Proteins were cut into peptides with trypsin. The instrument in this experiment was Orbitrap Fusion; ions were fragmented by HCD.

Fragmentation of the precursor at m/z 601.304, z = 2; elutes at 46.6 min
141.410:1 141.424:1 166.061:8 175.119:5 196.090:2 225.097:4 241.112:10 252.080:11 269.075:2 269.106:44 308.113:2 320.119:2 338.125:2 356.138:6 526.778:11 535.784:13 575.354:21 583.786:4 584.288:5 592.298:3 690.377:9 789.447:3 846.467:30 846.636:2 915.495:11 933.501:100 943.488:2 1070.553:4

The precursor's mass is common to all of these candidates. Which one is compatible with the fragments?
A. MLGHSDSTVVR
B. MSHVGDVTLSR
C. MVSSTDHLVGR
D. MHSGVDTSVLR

D, sequence MHSGVDTSVLR. Matched b and y ions by option: 3 for A, 7 for B, 3 for C and 10 for D.

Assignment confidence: secure, 99%
Fragment matches: 175.119 y1+, 225.097 internal HS, 241.112 a2+, 269.106 b2+, 338.125 b3-H2O+, 356.138 b3+, 526.778 y10-H2O++, 535.784 y10++, 575.354 y5+, 592.298 p-H2O++, 690.377 y6+, 789.447 y7+, 846.467 y8+, 915.495 y9-H2O+, 933.501 y9+, 1070.553 y10+